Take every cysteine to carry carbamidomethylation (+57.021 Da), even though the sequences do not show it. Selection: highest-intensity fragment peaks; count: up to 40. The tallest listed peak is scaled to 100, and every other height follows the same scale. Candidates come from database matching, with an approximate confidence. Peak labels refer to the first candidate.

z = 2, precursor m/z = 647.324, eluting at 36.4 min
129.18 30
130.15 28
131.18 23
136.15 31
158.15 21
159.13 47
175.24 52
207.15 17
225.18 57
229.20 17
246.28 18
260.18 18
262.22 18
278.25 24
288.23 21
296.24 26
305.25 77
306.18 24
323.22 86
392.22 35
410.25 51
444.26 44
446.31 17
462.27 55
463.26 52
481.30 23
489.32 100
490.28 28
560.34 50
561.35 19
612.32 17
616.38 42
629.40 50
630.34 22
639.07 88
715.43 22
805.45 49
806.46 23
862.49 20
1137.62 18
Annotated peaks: 175.24 -> y1; 246.28 -> y2; 489.32 -> y4; 1137.62 -> y9; 805.45 -> b6; 862.49 -> b7; 158.15 -> y1-NH3; 229.20 -> y2-NH3; 129.18 -> a1; 560.34 -> b4-NH3 or b9²⁺; 136.15 -> imm. Y; 159.13 -> imm. W; 490.28 -> y4 iso1; 806.46 -> b6 iso1
Matches:
- RYEQLDGWAR: 0.99
Modified residues: none; Formula: C57H84N18O17; Theoretical neutral mass: 1292.6262 Da; Share of listed intensity explained: 35%; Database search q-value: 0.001; Precursor neutral mass: 1292.633 Da

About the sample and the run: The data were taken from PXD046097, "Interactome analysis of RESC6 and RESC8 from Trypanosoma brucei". Species: Trypanosoma brucei. Sample conditions: strain: procyclic form 29-13; material: mitochondrial extract; extract: streptavidin pulldown of biotinylated proteins; genotype: RESC8-TurboID, RESC14 RNAi. Cleavage enzyme: trypsin. Run on Orbitrap Fusion Lumos, fragmented with HCD. Fragment masses are of low resolution, good to about 0.5 m/z.